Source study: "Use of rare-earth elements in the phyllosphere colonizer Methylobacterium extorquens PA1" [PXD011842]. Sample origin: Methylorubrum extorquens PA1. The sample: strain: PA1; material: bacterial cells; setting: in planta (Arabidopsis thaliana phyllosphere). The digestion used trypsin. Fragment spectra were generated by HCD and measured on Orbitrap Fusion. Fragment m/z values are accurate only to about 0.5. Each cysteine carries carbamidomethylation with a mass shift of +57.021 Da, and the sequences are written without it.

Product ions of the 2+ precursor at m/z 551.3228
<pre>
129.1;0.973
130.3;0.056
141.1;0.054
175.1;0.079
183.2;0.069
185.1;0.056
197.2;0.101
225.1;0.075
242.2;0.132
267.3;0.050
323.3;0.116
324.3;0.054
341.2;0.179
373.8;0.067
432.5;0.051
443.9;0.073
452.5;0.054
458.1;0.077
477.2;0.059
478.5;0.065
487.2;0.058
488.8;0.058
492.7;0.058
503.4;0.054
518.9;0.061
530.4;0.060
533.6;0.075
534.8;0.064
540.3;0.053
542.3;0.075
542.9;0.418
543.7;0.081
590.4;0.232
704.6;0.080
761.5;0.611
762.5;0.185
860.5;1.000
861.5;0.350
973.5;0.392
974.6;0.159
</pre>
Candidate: KLVGNSSLAGR
Assignment confidence: 0.99
Also possible: none found
Modifications: none
Formula: C46H84N16O15
Precursor error: +0.8 ppm
Matched intensity: 58%
Backbone bonds with an ion: 7 of 10
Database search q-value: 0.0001
Precursor neutral mass: 1100.631 Da
Residues the ladder does not order: S7-G10
Fragment matches:
175.1	y1
225.1	b2-NH3
242.2	b2
323.3	b3-H2O
341.2	b3
487.2	y10++
503.4	y5
542.3	precursor-H2O++
590.4	y6
704.6	y7
761.5	y8
762.5	y8 iso1
860.5	y9
861.5	y9 iso1
973.5	y10
974.6	y10 iso1